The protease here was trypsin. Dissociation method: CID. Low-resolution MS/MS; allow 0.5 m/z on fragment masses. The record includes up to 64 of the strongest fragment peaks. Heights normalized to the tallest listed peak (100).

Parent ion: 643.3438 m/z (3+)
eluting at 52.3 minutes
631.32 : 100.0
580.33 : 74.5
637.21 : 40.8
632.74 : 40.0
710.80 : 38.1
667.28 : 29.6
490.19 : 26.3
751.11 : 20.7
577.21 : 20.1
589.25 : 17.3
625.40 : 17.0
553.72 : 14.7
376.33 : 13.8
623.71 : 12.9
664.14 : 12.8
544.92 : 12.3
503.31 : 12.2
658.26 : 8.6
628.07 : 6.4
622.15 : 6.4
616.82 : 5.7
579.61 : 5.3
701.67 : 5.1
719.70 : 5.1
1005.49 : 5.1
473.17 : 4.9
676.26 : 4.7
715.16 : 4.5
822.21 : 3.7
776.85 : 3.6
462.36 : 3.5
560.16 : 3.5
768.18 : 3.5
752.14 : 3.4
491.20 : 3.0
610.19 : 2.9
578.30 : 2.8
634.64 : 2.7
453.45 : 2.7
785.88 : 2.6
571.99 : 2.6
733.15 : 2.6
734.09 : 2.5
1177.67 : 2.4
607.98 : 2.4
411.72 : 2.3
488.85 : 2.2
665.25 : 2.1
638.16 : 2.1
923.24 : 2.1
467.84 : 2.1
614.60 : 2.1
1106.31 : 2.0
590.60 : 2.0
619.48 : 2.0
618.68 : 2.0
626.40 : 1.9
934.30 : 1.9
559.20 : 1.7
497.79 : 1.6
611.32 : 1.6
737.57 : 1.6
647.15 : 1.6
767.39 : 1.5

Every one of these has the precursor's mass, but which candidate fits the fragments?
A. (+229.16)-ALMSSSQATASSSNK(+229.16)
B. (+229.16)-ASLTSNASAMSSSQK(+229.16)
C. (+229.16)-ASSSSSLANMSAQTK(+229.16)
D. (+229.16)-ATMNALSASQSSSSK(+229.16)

A - (+229.16)-ALMSSSQATASSSNK(+229.16). The number of matched b and y ions is 17 for A, 2 for B, 2 for C and 3 for D.

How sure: almost certain
Annotation:
376.33  y(1) or y(5)^2+
411.72  y(6)^2+
462.36  y(7)^2+
467.84  b(7)^2+
473.17  y(2)-NH3
490.19  y(2)
491.20  y(2) iso1
503.31  b(8)^2+
544.92  b(9)-H2O^2+ or b(3)
553.72  b(9)^2+
577.21  y(3)
578.30  y(3) iso1
580.33  b(10)-H2O^2+
589.25  b(10)^2+
623.71  b(11)-H2O^2+
632.74  b(11)^2+
637.21  parent-H2O^3+
664.14  y(4)
665.25  y(4) iso1
667.28  b(12)-H2O^2+
676.26  b(12)^2+
710.80  b(13)-H2O^2+
719.70  b(13)^2+
751.11  y(5)
752.14  y(5) iso1
776.85  b(14)^2+
822.21  y(6)
923.24  y(7)
934.30  b(7)
1005.49  b(8)
1177.67  b(10)